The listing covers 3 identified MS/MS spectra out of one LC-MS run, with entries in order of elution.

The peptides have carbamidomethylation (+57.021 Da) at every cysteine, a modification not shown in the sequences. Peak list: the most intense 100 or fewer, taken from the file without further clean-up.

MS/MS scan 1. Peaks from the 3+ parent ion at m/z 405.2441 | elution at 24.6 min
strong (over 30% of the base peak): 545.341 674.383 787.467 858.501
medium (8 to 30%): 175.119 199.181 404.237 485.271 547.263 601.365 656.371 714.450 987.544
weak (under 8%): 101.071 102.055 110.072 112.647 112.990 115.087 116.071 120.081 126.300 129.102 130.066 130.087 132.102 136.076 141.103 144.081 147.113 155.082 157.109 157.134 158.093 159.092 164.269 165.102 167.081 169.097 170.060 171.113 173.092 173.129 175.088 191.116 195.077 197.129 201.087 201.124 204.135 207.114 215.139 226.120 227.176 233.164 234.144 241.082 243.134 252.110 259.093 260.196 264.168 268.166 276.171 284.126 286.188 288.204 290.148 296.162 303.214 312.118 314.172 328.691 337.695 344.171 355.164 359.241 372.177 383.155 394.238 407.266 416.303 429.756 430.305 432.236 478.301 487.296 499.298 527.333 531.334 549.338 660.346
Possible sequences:
1) ALEILELEKR - highly likely, 95%
Modified residues: none
Monoisotopic mass: 1212.7078 Da
Observed mass: 1212.710 Da
Fragment annotation: 674.383 is y5; 787.467 is y6; 545.341 is y4; 656.371 is y5-H2O; 199.181 is internal IL-CO; 175.119 is y1; 394.238 is y6^2+; 243.134 is internal LE; 328.691 is y5-H2O^2+; 215.139 is internal LE-CO; 314.172 is b3; 303.214 is y2; 527.333 is y4-H2O; 157.134 is a2; 337.695 is y5^2+; 372.177 is internal ELE; 227.176 is internal IL; 296.162 is b3-H2O; 102.055 is immonium E; 158.093 is y1-NH3; 286.188 is y2-NH3; 264.168 is y4-H2O^2+; 157.109 is y1-H2O

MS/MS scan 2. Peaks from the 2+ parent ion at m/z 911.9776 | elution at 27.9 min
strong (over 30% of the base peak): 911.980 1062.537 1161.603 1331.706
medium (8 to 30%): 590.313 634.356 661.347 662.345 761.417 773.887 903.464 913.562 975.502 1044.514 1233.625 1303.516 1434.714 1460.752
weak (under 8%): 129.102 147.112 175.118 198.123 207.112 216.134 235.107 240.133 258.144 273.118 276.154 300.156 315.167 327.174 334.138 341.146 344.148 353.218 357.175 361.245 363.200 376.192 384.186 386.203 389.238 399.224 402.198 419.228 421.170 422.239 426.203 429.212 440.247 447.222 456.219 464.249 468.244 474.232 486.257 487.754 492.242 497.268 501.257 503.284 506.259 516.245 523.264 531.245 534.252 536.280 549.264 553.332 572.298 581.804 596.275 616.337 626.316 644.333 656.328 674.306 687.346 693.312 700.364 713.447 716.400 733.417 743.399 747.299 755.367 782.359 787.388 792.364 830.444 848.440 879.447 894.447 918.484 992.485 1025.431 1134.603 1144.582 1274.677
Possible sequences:
1) KSFEGLVSGSAVASNLEK - almost certain, 99%
Modified residues: none
Monoisotopic mass: 1821.9472 Da
Observed mass: 1821.941 Da
Fragment annotation: 1062.537 is y11; 911.980 is prec^2+; 1161.603 is y12; 1331.706 is y14; 975.502 is y10; 661.347 is y6; 761.417 is b7; 1434.714 is b15; 1460.752 is y15; 590.313 is y5; 1044.514 is y11-H2O; 662.345 is y6 isotope; 903.464 is prec-NH3^2+; 733.417 is a7; 830.444 is b8-H2O; 1274.677 is y13; 644.333 is b6-H2O; 743.399 is b7-H2O; 918.484 is y9; 1144.582 is b12-H2O; 503.284 is y4; 848.440 is b8; 258.144 is y2-H2O; 389.238 is y3; 572.298 is y5-H2O; 276.154 is y2; 129.102 is y1-H2O; 549.264 is b5; 492.242 is b4; 474.232 is b4-H2O; 523.264 is b11-H2O^2+; 447.222 is internal FEGL; 486.257 is y4-NH3; 334.138 is internal FEG; 581.804 is b12^2+; 421.170 is internal SFEG; 363.200 is b3; 386.203 is internal ASNL; 147.112 is y1; 273.118 is internal ASN; 357.175 is internal NLE; 487.754 is b10-H2O^2+; 216.134 is b2; 300.156 is internal EGL; 464.249 is a4; 315.167 is internal SNL; 399.224 is internal EGLV; 198.123 is b2-H2O; 207.112 is internal SF-CO; 235.107 is internal SF

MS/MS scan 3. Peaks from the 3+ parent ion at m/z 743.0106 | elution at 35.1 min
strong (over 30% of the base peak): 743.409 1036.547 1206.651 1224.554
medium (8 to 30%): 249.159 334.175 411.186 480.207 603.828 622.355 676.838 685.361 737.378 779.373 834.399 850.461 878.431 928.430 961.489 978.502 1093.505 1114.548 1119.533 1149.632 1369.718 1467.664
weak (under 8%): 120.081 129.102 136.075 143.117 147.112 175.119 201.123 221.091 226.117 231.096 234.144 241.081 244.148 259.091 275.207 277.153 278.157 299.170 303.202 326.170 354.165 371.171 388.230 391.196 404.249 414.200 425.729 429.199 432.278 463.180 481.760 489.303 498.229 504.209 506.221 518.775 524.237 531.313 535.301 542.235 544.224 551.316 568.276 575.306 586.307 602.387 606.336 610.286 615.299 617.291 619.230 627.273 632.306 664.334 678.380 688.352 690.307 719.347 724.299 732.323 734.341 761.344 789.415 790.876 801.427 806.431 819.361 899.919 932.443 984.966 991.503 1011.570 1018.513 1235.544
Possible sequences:
1) EELGMSLDKMDESCLGVVSK - almost certain, 99%
Modified residues: only the fixed ones
Monoisotopic mass: 2226.0218 Da
Observed mass: 2226.010 Da
Fragment annotation: 1224.554 is y11; 1093.505 is y10; 978.502 is y9; 928.430 is y17^2+; 834.399 is y15^2+; 1467.664 is y13; 676.838 is y12^2+; 411.186 is b4-H2O; 489.303 is y5; 734.341 is y13^2+; 984.966 is y18^2+; 129.102 is y1-H2O; 899.919 is y16^2+; 790.876 is y14^2+; 259.091 is b2; 354.165 is b3-H2O; 234.144 is y2; 231.096 is a2; 724.299 is b13-H2O^2+; 602.387 is y6; 241.081 is b2-H2O; 542.235 is b5-H2O; 147.112 is y1; 432.278 is y4; 429.199 is b4; 504.209 is internal KMDE

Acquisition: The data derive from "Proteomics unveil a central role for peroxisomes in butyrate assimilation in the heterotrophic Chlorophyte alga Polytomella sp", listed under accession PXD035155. Species sampled: Polytomella sp. SAG 198.80. The sample: strain: SAG 198.80; material: cells; medium: HBP medium with butyrate (1 gC/L); time: exponential growth phase. Enzyme used for proteolysis: trypsin. The spectra were recorded on Q Exactive HF.